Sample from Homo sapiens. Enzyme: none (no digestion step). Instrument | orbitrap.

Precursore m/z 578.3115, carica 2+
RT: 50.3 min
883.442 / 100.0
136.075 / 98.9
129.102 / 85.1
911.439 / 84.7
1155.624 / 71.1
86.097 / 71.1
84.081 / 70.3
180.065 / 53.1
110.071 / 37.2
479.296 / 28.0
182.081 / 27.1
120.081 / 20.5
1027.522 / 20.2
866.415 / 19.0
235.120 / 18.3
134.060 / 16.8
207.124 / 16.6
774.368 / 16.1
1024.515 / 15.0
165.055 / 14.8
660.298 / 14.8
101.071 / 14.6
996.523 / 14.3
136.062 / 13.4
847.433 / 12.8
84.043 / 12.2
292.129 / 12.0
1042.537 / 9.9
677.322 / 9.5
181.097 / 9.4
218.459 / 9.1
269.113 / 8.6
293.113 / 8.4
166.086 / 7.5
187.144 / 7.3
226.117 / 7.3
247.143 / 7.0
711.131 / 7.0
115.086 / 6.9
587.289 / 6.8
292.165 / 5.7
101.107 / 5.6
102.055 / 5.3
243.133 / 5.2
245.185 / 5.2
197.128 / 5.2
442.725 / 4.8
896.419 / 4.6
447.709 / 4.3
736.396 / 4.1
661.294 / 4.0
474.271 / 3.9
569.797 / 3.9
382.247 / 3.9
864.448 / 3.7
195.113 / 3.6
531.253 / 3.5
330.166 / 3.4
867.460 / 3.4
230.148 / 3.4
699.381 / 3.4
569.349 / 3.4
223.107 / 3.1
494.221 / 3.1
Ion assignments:
245.185  y2
382.247  y3
479.296  y4
736.396  y6
864.448  y7
1027.522  y8
292.165  b2
677.322  b5
774.368  b6
911.439  b7
1024.515  b8
847.433  y7-NH3
531.253  b4-H2O
660.298  b5-NH3
447.709  b7-NH3 2+
101.107  a1
883.442  a7
996.523  a8
569.797  prec-NH3 2+
84.043  immonium E-H2O
84.081  immonium K-NH3
86.097  immonium L/I
101.071  immonium Q
102.055  immonium E
110.071  immonium H
136.075  immonium Y
Sequence: KYQEQPHLL
Certainty: secure, 99%
PTMs: none
Formula: C53H82N14O15
Calculated mass: 1154.6084 Da
Explained intensity: 56%
Backbone bonds with an ion: 7 of 8
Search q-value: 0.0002
Protein: Tubulin-specific chaperone D (TBCD, Q9BTW9)
Residues: 66-74
Neutral mass: 1154.608 Da
Order taken from the database: E4-Q5